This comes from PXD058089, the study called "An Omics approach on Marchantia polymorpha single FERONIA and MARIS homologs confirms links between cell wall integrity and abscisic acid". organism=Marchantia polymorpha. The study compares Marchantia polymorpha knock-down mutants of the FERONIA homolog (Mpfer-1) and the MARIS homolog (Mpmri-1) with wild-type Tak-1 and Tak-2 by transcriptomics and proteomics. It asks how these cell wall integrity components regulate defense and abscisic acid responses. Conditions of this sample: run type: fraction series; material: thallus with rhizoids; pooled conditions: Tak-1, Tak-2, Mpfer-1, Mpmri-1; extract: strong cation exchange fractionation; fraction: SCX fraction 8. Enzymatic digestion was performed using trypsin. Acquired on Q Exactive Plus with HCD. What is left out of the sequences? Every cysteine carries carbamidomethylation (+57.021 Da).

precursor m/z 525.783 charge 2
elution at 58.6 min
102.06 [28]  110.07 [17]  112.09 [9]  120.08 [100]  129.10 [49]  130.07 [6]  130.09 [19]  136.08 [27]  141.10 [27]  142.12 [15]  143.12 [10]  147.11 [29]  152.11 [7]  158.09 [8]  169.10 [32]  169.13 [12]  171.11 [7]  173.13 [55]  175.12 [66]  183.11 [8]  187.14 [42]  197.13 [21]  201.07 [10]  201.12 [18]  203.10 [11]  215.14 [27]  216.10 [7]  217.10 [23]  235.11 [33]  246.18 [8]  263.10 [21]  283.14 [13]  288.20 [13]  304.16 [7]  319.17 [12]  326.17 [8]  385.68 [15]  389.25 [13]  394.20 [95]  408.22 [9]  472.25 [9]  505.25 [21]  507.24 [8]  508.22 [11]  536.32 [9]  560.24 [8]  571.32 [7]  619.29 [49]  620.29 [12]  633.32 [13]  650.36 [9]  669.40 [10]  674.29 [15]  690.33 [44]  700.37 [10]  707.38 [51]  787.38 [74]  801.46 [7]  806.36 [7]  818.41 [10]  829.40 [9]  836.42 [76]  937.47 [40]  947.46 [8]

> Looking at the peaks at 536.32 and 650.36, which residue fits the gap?
The match is asparagine (N): gap 114.04, residue mass 114.04.

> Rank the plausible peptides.
LTEGNFTLR
Reliability: almost certain
Other possibilities: none close

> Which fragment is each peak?
175.12 (y1), 288.20 (y2), 389.25 (y3), 536.32 (y4), 650.36 (y5), 707.38 (y6), 836.42 (y7), 937.47 (y8), 215.14 (b2), 158.09 (y1-NH3), 818.41 (y7-H2O), 197.13 (b2-H2O), 326.17 (b3-H2O), 187.14 (a2), 102.06 (imm. E), 112.09 (imm. R-NH3), 120.08 (imm. F)